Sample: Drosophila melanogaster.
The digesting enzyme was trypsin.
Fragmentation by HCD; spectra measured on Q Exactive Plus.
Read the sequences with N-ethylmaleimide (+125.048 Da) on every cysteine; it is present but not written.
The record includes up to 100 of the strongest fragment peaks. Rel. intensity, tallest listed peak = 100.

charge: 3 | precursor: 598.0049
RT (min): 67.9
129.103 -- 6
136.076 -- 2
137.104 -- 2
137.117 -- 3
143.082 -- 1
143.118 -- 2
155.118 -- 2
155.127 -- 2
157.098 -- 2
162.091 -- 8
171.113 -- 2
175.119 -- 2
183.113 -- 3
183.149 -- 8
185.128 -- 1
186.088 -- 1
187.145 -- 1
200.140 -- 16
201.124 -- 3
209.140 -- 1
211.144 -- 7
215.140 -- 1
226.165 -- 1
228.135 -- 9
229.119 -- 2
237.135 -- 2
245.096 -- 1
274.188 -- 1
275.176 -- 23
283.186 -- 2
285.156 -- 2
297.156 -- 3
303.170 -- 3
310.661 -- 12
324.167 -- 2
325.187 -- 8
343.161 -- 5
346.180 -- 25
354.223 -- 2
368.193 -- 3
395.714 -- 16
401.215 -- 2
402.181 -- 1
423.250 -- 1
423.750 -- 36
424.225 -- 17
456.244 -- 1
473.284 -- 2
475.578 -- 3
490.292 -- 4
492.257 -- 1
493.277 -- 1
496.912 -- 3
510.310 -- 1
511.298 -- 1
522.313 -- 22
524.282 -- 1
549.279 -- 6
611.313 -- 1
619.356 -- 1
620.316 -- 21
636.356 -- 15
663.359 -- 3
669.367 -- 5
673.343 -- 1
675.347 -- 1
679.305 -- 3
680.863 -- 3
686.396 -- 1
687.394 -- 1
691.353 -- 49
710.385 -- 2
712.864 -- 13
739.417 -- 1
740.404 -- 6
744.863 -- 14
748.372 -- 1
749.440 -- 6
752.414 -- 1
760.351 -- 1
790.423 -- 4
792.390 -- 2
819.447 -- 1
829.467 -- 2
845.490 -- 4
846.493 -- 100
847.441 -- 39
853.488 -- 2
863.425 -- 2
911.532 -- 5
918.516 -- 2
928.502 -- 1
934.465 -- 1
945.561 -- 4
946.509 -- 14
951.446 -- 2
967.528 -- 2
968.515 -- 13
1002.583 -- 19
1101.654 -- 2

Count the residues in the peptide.
Peptide length = 19 residues.

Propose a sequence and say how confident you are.
HVSPAGAAVGVPLNPAQAK(+8) - confident

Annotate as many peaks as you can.
155.127: y1
226.165: y2
354.223: y3
522.313: y5
636.356: y6
749.440: y7
846.493: y8
423.750: y8++
945.561: y9
473.284: y9++
1002.583: y10
1101.654: y11
686.396: y15++
237.135: b2
324.167: b3
492.257: b5
549.279: b6
620.316: b7
310.661: b7++
691.353: b8
346.180: b8++
790.423: b9
395.714: b9++
847.441: b10
424.225: b10++
946.509: b11
819.447: b18++
137.117: y1-H2O
829.467: y8-NH3
493.277: y10-NH3++
673.343: b8-H2O
928.502: b11-H2O
209.140: a2
663.359: a8
918.516: a11
129.103: int VG-CO
143.082: int AA
143.118: int AV-CO
157.098: int VG
171.113: int AV
183.149: int PL-CO
200.140: int LN-CO
211.144: int PL
228.135: int LN
297.156: int PAQ
325.187: int PLN
368.193: int PAQA

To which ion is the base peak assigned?
That peak, m/z 846.493, is y8: the last 8 residues (PLNPAQAK), charge 1+.

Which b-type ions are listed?
b2, b3, b5, b6, b7, b8, b9, b10, b11 and b18.